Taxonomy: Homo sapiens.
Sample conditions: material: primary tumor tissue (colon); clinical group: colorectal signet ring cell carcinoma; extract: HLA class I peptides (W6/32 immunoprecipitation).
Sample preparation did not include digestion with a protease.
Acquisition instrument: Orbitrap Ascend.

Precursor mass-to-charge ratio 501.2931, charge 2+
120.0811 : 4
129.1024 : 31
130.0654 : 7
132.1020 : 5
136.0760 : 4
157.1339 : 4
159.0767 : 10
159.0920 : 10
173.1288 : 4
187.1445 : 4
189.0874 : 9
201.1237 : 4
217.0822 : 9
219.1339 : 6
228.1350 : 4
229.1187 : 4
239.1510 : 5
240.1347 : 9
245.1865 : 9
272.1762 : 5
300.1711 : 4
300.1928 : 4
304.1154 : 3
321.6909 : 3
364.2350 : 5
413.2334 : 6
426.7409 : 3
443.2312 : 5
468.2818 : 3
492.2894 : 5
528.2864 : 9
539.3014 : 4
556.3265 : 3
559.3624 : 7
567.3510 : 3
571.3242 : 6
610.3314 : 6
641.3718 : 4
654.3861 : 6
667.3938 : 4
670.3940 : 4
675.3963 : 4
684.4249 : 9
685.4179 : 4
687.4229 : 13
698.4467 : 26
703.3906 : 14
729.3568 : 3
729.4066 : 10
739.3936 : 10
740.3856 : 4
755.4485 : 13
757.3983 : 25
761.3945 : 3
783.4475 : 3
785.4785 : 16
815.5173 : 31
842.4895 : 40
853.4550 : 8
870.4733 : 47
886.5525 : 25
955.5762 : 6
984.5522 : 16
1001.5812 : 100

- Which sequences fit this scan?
  1. DAKQKWLL: secure, 99%

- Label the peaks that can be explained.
  132.1020 is y1, 245.1865 is y2, 559.3624 is y4, 687.4229 is y5, 815.5173 is y6, 886.5525 is y7, 443.2312 is b4, 571.3242 is b5, 757.3983 is b6, 870.4733 is b7, 670.3940 is y5-17, 739.3936 is b6-18, 740.3856 is b6-17, 853.4550 is b7-17, 426.7409 is b7-18^2, 159.0767 is a2, 729.4066 is a6, 842.4895 is a7, 492.2894 is precursor-18^2, 1001.5812 is precursor, 556.3265 is internal QKWL, 159.0920 is immonium W

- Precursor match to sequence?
  Taking 501.2926 as the calculated m/z, the error equals +1.1 ppm.